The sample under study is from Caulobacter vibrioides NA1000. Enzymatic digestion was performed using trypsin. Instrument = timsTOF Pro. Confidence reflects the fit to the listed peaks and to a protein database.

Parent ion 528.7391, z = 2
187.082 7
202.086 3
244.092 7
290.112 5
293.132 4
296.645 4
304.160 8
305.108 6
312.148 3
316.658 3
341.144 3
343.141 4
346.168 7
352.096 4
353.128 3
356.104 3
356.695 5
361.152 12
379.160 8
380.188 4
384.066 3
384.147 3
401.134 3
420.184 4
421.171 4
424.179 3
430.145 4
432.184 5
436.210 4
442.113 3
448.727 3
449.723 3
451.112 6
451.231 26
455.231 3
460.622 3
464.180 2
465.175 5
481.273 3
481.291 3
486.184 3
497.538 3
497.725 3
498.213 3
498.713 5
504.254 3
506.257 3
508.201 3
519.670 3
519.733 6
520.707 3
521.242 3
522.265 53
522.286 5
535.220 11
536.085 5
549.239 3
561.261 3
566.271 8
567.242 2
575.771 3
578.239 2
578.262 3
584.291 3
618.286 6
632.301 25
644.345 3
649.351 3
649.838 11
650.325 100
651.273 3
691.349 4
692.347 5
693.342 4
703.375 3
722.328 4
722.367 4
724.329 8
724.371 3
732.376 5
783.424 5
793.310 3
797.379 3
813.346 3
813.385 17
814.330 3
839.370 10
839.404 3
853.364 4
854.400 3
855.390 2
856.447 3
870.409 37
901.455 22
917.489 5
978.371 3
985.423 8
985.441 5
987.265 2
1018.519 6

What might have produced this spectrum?
ADGYQAFER, probability 99%

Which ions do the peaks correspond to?
m/z 304.160: y(2)
m/z 451.231: y(3)
m/z 522.265: y(4)
m/z 650.325: y(5)
m/z 813.385: y(6)
m/z 870.409: y(7)
m/z 985.441: y(8)
m/z 244.092: b(3)
m/z 535.220: b(5)
m/z 504.254: y(4)-H2O
m/z 316.658: y(5)-H2O^2
m/z 519.733: parent-H2O^2
m/z 420.184: int. GYQA
m/z 464.180: int. DGYQ